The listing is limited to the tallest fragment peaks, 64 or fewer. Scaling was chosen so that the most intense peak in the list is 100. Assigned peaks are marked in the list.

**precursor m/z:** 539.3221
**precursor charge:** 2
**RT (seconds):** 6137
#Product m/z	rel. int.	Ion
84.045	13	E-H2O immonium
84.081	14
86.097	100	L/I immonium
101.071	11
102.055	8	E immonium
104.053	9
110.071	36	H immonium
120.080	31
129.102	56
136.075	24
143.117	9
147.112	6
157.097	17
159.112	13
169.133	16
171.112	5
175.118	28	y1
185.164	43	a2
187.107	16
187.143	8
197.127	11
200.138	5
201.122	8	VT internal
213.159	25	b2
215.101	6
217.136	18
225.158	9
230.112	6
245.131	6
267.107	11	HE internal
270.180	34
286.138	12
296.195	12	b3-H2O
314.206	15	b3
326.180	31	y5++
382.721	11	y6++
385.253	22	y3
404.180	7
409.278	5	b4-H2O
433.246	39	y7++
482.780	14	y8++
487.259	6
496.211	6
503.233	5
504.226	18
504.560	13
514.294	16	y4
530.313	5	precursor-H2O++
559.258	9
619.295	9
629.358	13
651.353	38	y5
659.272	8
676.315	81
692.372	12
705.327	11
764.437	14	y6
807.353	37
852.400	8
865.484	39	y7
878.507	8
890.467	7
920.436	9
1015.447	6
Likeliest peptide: LVTLHEPIR
Estimated confidence: high, 99%
Also possible: n/a
PTMs: none
Molecular formula: C49H84N14O13
Theoretical neutral mass: 1076.6342 Da
Intensity explained: 46%
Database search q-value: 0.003
Measured neutral mass: 1076.630 Da
Order not fixed by the main ion series: P7-I8

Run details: Protein cleavage by trypsin. The peptide ions were fragmented by HCD; the mass spectrometer was Q Exactive.